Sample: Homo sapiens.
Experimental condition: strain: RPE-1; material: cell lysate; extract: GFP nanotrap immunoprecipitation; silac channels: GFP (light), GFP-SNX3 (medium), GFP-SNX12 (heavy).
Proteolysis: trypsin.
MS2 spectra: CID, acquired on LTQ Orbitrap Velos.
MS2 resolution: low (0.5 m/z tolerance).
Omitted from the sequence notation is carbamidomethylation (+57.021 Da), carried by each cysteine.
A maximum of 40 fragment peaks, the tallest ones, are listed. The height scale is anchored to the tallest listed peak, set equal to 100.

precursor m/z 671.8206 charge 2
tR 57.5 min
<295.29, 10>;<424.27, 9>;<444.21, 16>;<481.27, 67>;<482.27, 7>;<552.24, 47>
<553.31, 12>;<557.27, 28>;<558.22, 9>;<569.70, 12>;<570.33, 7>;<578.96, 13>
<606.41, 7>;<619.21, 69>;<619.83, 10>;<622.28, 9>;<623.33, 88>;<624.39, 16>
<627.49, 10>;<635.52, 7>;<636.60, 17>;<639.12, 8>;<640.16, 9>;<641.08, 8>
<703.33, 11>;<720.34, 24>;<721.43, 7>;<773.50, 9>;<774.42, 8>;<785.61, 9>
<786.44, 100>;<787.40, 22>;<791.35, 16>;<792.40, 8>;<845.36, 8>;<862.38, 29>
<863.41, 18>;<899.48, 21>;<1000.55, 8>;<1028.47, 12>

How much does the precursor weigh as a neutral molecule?
From (m/z − 1.00728) × 2 we get 1341.627 Da.

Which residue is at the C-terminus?
Arginine, R.

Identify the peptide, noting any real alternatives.
DAQELYAAGENR[Label:13C(6)]
Reliability: secure
Could also be: none found

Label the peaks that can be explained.
y(2)+	295.29
y(3)+	424.27
b(4)+	444.21
y(4)+	481.27
y(4)+ isotope	482.27
y(5)+	552.24
y(5)+ isotope	553.31
b(5)+	557.27
b(5)+ isotope	558.22
y(10)++	578.96
y(6)-NH3+	606.41
y(6)+	623.33
y(6)+ isotope	624.39
b(6)-NH3+	703.33
b(6)+	720.34
b(6)+ isotope	721.43
y(7)+	786.44
y(7)+ isotope	787.40
b(7)+	791.35
b(7)+ isotope	792.40
b(8)-NH3+	845.36
b(8)+	862.38
b(8)+ isotope	863.41
y(8)+	899.48
y(9)+	1028.47

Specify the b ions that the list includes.
b4, b5, b6, b7 and b8.